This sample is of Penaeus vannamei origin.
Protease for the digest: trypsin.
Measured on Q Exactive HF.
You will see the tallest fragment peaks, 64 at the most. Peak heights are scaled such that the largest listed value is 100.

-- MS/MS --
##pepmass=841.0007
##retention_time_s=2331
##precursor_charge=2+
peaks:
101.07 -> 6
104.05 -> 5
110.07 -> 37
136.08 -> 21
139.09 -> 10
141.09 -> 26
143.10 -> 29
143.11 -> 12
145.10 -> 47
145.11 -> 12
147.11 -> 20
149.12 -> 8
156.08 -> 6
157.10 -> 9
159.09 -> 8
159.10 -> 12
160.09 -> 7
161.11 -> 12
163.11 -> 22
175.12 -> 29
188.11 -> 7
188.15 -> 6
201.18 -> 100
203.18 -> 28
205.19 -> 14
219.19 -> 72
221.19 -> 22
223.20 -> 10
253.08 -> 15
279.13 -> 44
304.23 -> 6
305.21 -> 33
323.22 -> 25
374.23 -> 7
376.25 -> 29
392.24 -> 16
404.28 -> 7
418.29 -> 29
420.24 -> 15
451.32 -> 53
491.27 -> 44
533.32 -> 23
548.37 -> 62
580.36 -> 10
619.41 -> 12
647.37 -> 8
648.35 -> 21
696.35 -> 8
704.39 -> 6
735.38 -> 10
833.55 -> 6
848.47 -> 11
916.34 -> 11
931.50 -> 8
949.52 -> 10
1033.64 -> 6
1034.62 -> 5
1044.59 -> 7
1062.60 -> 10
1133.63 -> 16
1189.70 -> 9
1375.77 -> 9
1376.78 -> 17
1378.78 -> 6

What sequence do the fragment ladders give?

At charge 2+, a precursor m/z of 841.0007 gives a neutral mass of 1679.987 Da.

y series read C-terminus first; origin at water plus a proton (19.018):
y1 451.32: +432.30 = K(+304.21)
y2 548.37: +97.05 = P
y3 619.41: +71.04 = A
y5 833.55: +214.14 = a gap (could be L/I + T, in either order)
MH+ minus the last y ion: 847.44 = a stretch that the mass alone does not identify

b ions: N-terminus first, starting mass one proton (1.007):
b1 418.29: +417.28 = L/I with the terminal +304.21
b2 533.32: +115.03 = D
b3 648.35: +115.03 = D
b4 735.38: +87.03 = S
b5 848.47: +113.09 = L/I
b6 949.52: +101.05 = T
b7 1062.60: +113.08 = L/I
b8 1133.63: +71.03 = A
Gap from the last b ion to MH+ - H2O: 529.35 = a gap (could be K(+304.21) + P, in either order)

The matched sequence, [+304.2054]-IDDSITLAPK[+304.2054], has a theoretical mass of 1679.992 Da. The masses do not tell L from I, so that choice is not read from the ladders.

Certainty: 99%
Marked peaks:
418.29 b1
451.32 y1
533.32 b2
548.37 y2
619.41 y3
648.35 b3
735.38 b4
833.55 y5
848.47 b5
931.50 b6-H2O
949.52 b6
1033.64 y7
1044.59 b7-H2O
1062.60 b7
1133.63 b8